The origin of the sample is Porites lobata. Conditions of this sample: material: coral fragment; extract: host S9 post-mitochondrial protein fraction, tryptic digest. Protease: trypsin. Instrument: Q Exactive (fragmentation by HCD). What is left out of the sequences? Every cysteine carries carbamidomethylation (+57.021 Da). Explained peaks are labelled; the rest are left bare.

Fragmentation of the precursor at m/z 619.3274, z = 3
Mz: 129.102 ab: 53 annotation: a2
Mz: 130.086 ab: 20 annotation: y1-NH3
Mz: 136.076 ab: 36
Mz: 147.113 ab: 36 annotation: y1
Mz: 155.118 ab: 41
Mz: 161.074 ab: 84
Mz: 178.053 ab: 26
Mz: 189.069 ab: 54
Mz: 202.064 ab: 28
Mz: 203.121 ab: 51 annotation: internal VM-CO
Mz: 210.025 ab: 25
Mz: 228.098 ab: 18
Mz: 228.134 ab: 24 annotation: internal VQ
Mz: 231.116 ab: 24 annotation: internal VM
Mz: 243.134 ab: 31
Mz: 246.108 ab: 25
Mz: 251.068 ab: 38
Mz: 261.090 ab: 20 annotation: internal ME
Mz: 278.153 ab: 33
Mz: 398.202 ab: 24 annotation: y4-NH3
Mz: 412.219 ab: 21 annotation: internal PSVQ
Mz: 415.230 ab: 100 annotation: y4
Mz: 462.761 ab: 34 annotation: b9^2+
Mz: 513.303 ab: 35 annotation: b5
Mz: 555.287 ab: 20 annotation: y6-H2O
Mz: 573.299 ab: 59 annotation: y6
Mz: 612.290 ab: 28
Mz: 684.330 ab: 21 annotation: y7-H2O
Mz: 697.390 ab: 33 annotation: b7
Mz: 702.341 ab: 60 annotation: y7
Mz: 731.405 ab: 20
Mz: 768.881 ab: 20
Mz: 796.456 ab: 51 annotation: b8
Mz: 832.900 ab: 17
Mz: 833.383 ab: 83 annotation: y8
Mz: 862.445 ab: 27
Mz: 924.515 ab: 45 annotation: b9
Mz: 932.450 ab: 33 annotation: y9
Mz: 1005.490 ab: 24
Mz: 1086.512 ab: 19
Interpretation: VGDKLPSVQVMEGTPNGK
Posterior probability: 99%
Modifications: none
Chemical formula: C79H134N22O27S
Bond coverage: 9 of 17
Organism: Porites lobata
Precursor neutral mass: 1854.960 Da
Order not shown by the fragments: V1-L5, P6-S7, G13-T14, P15-G17